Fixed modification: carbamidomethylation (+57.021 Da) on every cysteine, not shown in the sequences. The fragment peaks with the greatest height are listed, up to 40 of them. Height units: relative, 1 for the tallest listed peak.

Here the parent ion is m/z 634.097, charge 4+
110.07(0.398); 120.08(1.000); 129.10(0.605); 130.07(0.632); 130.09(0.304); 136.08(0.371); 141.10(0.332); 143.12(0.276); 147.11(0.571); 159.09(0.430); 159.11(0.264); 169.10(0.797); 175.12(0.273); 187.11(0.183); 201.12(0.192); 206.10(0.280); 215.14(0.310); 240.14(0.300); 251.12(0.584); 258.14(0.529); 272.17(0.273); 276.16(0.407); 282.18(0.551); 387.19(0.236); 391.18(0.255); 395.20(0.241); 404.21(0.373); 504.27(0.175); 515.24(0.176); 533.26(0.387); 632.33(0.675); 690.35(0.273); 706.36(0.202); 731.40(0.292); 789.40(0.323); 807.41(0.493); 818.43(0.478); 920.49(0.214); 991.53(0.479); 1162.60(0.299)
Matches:
1. AVGHINNTIAPALVSSGLSVVEQEK 99%
Elemental formula: C110H185N31O37
Calculated monoisotopic mass: 2532.3548 Da
Bonds covered: 12 of 24
Neutral mass: 2532.359 Da
Ion assignments:
ion	m/z
immonium H	110.07
y_1-H2O	129.10
y_1-NH3	130.09
internal AP-CO	141.10
a_2	143.12
y_1	147.11
internal VS-CO	159.11
internal AP	169.10
internal VS	187.11
internal LS	201.12
internal TI	215.14
internal APA	240.14
y_2-H2O	258.14
y_2	276.16
internal IAP	282.18
y_3-NH3	387.19
b_8-H2O^2	395.20
y_3	404.21
y_4-H2O	515.24
y_4	533.26
y_5	632.33
b_7	706.36
y_6	731.40
b_8-H2O	789.40
b_8	807.41
y_7	818.43
b_9	920.49
b_10	991.53
y_11	1162.60

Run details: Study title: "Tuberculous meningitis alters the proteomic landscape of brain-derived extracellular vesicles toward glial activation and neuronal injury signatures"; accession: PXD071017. This sample is of Oryctolagus cuniculus origin. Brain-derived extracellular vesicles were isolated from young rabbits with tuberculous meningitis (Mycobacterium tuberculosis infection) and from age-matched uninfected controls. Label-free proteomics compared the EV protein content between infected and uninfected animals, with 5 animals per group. Sample conditions: material: brain-derived extracellular vesicles. The peptides come from proteins digested with trypsin. Spectra from Orbitrap Exploris 240.